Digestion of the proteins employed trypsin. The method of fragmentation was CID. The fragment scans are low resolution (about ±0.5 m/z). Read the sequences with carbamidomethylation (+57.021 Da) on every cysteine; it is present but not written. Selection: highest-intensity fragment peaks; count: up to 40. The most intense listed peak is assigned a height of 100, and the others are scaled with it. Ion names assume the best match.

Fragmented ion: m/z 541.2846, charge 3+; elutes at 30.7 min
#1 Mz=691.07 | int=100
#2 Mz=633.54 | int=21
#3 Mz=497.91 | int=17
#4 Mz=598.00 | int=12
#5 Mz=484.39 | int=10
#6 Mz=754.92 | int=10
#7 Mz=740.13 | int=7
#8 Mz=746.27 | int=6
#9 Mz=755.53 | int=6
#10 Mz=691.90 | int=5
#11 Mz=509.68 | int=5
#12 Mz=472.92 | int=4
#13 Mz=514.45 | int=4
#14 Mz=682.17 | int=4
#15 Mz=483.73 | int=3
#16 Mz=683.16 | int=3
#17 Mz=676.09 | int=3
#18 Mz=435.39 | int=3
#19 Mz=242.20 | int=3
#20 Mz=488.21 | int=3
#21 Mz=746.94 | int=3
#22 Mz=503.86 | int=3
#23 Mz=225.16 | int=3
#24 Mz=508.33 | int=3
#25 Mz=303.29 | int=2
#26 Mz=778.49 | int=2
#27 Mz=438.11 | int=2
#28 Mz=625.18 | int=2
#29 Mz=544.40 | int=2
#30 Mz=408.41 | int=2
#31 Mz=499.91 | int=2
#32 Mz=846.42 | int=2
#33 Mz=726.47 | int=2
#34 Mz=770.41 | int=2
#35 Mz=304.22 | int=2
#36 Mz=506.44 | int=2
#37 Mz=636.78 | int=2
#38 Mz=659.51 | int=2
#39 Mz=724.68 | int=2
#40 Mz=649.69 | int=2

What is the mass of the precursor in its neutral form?
1620.832 Da [(m/z − 1.00728) × 3].

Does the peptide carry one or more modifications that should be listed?
None to report.

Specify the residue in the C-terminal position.
R, arginine.

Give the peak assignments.
* 303.29 = y2
* 544.40 = y4
* 408.41 = y6 2+
* 472.92 = y7 2+
* 598.00 = y9 2+
* 633.54 = y10 2+
* 691.07 = y11 2+
* 754.92 = y12 2+
* 242.20 = b2
* 225.16 = b2-NH3

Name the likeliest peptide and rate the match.
1. LQDALHERDQLQR: 0.99

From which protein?
Liprin-alpha 4 (Ppfia4, B8QI36, Mus musculus), residues 58 to 70; it is shared, with other genes numbering 1.